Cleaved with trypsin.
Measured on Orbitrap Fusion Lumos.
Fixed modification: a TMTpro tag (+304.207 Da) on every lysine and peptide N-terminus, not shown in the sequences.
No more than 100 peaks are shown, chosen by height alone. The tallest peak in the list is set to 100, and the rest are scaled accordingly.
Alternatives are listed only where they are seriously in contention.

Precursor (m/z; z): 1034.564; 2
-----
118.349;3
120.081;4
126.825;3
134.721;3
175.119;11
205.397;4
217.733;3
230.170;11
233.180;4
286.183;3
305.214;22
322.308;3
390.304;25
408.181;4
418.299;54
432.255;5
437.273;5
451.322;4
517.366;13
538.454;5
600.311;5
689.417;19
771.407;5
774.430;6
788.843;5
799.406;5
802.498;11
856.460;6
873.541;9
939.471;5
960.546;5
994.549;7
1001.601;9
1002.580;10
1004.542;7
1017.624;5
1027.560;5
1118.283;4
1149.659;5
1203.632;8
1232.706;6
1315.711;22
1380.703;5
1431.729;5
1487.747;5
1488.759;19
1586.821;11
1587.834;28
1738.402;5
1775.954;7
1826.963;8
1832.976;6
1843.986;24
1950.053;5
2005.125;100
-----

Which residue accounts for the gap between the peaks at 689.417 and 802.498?
gap=113.081; residue=leucine or isoleucine (L/I); residue mass=113.084

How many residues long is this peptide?
16 amino acid residues.

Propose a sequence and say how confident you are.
{"IVGDLAQFM(+15.99)VQNGLSR": "99%"}

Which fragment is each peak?
m/z 120.081: F immonium
m/z 175.119: y1
m/z 305.214: tag ion
m/z 390.304: a1
m/z 418.299: b1
m/z 432.255: y4
m/z 517.366: b2
m/z 689.417: b4
m/z 802.498: b5
m/z 856.460: y8-CH4SO
m/z 873.541: b6
m/z 1001.601: b7
m/z 1315.711: y12-CH4SO
m/z 1586.821: y15-CH4SO

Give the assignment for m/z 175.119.
The identity of the m/z 175.119 peak is y1: the last residue (R), charge 1+.